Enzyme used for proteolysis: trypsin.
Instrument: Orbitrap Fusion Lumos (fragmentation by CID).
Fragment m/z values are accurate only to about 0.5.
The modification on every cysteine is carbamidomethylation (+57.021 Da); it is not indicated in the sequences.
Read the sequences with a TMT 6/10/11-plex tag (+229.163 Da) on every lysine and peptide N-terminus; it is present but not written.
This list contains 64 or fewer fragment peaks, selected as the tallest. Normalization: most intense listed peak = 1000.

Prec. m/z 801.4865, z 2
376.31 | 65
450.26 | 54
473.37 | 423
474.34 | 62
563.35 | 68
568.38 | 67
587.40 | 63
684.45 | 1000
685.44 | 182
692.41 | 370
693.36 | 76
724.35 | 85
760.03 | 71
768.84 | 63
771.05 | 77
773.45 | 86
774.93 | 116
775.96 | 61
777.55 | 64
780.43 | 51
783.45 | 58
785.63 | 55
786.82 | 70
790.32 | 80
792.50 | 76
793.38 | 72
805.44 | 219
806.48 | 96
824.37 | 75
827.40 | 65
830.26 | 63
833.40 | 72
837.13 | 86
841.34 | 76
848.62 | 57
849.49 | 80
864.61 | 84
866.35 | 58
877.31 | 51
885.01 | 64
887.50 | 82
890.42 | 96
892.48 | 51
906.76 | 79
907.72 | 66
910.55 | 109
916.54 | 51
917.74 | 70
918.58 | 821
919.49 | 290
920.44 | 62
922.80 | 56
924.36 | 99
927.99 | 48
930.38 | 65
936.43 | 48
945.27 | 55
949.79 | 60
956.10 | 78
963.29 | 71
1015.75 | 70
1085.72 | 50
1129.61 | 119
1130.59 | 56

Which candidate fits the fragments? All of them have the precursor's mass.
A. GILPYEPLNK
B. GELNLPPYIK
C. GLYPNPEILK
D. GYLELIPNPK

D fits best. Matched b and y ion counts: 2 for A, 1 for B, 3 for C and 12 for D.

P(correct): 0.99
Marked peaks: y1 376.31, b2 450.26, y2 473.37, y2+i 474.34, b3 563.35, y3 587.40, y4 684.45, y4+i 685.44, b4 692.41, b4+i 693.36, b5 805.44, b5+i 806.48, y6 910.55, b6 918.58, b6+i 919.49, b7 1015.75, b8 1129.61, b8+i 1130.59